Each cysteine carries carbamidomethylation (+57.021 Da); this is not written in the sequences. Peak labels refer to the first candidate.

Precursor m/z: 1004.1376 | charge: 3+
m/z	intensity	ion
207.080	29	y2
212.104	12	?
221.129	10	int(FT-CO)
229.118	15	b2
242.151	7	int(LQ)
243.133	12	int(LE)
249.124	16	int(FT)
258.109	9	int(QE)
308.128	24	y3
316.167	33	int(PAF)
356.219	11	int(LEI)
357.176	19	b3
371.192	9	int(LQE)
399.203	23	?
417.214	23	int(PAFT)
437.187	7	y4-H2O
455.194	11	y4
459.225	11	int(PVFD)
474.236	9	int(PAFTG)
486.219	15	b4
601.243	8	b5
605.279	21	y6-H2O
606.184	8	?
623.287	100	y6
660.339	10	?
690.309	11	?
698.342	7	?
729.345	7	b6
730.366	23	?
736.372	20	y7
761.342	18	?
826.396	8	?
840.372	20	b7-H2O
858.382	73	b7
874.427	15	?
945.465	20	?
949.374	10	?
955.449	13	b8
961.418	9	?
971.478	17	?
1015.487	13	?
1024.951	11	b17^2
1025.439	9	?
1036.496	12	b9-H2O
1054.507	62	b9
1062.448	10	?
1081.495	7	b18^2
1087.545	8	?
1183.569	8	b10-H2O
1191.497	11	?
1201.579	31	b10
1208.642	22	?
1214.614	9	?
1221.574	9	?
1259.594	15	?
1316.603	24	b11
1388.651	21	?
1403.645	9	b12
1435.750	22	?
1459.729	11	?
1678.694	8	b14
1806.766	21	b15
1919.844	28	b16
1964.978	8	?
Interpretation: DLQEDKEPVFDSCDQLEILLPAFTGM
Certainty: 99%
Other candidates: nothing close
Mods: only the fixed ones
Backbone bonds with an ion: 21 of 25
Taxon: Streptomyces rimosus
Neutral mass: 3009.391 Da
Order taken from the database: D1-L2, C13-D14, P21-A22, G25-M26

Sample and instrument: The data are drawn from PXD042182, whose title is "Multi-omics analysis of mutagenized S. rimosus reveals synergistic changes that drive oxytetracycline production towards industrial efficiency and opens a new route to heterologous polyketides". organism=Streptomyces rimosus subsp. rimosus. Sample details: material: cells. The enzyme used for digestion was trypsin. The experiment used Q Exactive HF as its mass spectrometer. Fragment peaks have been charge-reduced to 1+ wherever their charge could be determined.